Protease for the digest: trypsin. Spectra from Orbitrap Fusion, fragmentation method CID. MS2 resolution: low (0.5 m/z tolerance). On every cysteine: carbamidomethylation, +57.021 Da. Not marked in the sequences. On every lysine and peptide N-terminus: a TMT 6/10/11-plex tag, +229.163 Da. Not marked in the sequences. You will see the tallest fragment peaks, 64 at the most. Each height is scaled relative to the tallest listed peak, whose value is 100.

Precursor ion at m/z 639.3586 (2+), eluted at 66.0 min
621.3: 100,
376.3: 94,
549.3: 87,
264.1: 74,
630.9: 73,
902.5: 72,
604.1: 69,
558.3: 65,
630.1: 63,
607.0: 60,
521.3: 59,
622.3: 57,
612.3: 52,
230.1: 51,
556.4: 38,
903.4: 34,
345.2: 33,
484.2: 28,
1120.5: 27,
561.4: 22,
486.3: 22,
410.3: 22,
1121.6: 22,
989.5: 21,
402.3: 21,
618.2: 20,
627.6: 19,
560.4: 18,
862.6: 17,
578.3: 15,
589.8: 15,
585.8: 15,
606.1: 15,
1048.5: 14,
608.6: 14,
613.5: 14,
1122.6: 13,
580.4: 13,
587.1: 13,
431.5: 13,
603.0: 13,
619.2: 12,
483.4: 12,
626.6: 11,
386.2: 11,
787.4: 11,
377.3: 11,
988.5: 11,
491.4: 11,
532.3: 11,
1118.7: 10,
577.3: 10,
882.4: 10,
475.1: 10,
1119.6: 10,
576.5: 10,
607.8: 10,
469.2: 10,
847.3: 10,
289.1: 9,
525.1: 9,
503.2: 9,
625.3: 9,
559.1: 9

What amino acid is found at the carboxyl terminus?
That is lysine (K).

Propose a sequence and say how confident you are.
DASGNLDK
How sure: 0.95
Lower-ranked matches: -

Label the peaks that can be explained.
376.3,y1
902.5,b7
604.1,y3
630.1,precursor-H2O(2+)
903.4,b7+i
345.2,b1
560.4,b4
862.6,y6
787.4,b6
377.3,y1+i
491.4,y2
475.1,a3
503.2,b3

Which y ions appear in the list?
y1, y2, y3 and y6.

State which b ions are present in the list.
b1, b3, b4, b6 and b7.

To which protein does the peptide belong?
Dedicator of cytokinesis protein 9 (DOCK9, Q9BZ29), residues 535 to 542.

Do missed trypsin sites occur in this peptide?
There are none.